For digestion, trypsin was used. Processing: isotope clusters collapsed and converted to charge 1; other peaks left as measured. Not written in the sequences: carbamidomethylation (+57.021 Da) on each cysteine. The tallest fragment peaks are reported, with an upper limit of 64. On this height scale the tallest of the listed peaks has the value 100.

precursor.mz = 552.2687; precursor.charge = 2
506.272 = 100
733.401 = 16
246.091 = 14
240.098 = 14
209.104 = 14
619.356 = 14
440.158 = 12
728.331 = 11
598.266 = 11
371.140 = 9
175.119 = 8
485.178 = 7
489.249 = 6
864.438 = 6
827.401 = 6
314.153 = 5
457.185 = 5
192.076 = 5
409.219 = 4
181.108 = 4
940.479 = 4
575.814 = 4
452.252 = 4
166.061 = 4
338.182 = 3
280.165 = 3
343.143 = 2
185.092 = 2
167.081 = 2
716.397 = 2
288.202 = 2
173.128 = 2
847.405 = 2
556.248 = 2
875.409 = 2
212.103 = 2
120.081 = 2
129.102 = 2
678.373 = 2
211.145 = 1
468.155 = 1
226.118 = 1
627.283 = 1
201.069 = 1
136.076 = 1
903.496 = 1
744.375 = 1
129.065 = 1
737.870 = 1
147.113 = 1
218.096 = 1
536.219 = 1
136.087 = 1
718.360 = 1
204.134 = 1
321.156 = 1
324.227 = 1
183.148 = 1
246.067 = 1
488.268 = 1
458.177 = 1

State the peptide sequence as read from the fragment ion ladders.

The precursor ion (m/z 552.2687, charge 2+) has a neutral mass of 1102.523 Da.

The y-ion series, read from the C-terminus, with a start of 19.018 (water plus a proton):
y1 175.119: +156.101 = R
y2 338.182: +163.063 = Y
y3 409.219: +71.037 = A
y4 506.272: +97.053 = P
y5 619.356: +113.084 = L/I
y6 733.401: +114.045 = N
y7 864.438: +131.037 = M
From the final y ion to the whole peptide (MH+): 239.09 = a gap, left open

b-ion ladder, read starting at the N-terminus, from a single proton (1.007):
b(n) 240.098: +239.091 = a gap, left open
b(n) 371.140: +131.042 = M
b(n) 485.178: +114.038 = N
b(n) 598.266: +113.088 = L/I

What the steps support is [239.091 Da]MNLPAYR; they leave the rest open. Leu and Ile weigh the same, so both are written L.

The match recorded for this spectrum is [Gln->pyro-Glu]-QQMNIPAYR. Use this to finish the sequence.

The gap of 239.091 is [Gln->pyro-Glu]-QQ, calculated 239.091.
Whole peptide: calculated 1102.523 Da, measured 1102.523.

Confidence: confident
Peaks accounted for:
* 506.272 = y(4)
* 733.401 = y(6)
* 246.091 = internal MN
* 240.098 = b(2)
* 619.356 = y(5)
* 598.266 = b(5)
* 371.140 = b(3)
* 175.119 = y(1)
* 485.178 = b(4)
* 489.249 = y(4)-NH3
* 864.438 = y(7)
* 457.185 = a(4)
* 409.219 = y(3)
* 338.182 = y(2)
* 343.143 = a(3)
* 847.405 = y(7)-NH3
* 212.103 = a(2)
* 211.145 = internal IP
* 468.155 = b(4)-NH3
* 136.076 = Imm-Y
* 218.096 = internal MN-CO
* 321.156 = y(2)-NH3
* 183.148 = internal IP-CO